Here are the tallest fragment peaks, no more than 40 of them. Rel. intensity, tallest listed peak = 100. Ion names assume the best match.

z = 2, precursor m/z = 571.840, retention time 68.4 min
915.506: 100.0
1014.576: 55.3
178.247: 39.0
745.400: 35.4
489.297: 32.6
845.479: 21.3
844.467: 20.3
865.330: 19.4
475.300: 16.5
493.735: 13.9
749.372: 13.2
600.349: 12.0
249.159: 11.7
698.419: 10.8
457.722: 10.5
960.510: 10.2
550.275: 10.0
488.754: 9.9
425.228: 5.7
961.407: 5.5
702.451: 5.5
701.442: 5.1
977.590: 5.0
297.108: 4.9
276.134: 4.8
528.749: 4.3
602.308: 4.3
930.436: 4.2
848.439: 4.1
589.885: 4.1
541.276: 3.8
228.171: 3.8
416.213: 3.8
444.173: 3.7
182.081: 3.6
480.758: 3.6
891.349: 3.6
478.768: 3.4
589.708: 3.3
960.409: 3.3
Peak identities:
745.400  y5
844.467  y6 +V
915.506  y7 +A
1014.576  y8 +V
228.171  b2 +KV
701.442  b6
977.590  b8 +YL
489.297  b8 2+
Peptide: KVAVFRYLF - 99%
PTMs: none
Elemental formula: C58H87N13O11
Calculated monoisotopic mass: 1141.6648 Da
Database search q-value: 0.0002
From protein: Piezo-type mechanosensitive ion channel component 1 (PIEZO1, Q92508)
Residues: 1159-1167
Residues the ladder does not order: F5-R6, Y7-L8

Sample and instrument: Species sampled: Homo sapiens. The peptides under study were measured in the absence of a protease digestion step. The peptide ions were fragmented by CID.